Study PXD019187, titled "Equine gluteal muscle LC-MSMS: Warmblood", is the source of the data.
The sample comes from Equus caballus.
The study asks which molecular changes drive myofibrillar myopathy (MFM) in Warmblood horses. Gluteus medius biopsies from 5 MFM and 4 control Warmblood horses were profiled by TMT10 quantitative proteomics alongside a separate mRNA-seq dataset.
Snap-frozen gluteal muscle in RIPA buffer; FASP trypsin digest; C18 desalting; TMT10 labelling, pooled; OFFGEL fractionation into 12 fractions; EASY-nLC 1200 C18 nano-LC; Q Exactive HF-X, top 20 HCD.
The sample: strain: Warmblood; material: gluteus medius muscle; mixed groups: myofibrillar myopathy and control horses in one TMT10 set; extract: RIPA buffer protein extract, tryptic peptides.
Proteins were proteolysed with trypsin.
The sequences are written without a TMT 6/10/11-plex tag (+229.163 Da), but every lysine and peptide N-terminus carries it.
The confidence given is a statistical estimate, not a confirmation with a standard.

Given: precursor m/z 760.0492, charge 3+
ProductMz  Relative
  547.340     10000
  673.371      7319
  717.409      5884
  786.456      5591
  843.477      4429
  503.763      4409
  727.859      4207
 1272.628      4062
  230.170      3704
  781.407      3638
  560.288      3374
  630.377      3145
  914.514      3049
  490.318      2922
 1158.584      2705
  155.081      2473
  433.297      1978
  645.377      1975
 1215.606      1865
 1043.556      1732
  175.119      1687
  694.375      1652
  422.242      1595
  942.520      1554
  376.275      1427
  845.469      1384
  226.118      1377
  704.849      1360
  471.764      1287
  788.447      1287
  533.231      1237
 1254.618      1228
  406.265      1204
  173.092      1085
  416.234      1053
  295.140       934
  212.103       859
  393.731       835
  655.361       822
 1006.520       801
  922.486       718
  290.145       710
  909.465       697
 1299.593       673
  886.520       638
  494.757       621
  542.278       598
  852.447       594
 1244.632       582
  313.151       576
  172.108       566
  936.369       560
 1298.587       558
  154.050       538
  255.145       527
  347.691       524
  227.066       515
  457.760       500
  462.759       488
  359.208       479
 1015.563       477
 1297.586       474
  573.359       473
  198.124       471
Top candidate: GEGSLLGAEDGGPGASM[+15.9949]GGGK [99%]
Mods: oxidation on M17 | Chemical formula: C88[13C]8H158N24[15N]2O35S | Precursor mass error: -2.4 ppm | Share of listed intensity explained: 81% | Bonds covered: 18 of 20 | Neutral mass: 2277.126 Da | Order taken from the database: G1-E2, G3-S4
Explained peaks:
- internal GP, 155.081
- internal GGP, 212.103
- internal PGA, 226.118
- cleaved tag, 230.170
- internal PGAS, 313.151
- y5++, 347.691
- y1, 376.275
- b2, 416.234
- y2, 433.297
- y9-CH4SO++, 471.764
- y3, 490.318
- y9-H2O++, 494.757
- y9++, 503.763
- b4-H2O, 542.278
- y4, 547.340
- b4, 560.288
- y5-CH4SO, 630.377
- a5, 645.377
- b5-H2O, 655.361
- b5, 673.371
- y5, 694.375
- y6-CH4SO, 717.409
- y6, 781.407
- b6, 786.456
- y7-CH4SO, 788.447
- b7, 843.477
- y8-CH4SO, 845.469
- y7, 852.447
- a8, 886.520
- y8, 909.465
- b8, 914.514
- y9-CH4SO, 942.520
- y9, 1006.520
- a9, 1015.563
- b9, 1043.556
- b10, 1158.584
- b11, 1215.606
- a12, 1244.632
- b12-H2O, 1254.618
- b12, 1272.628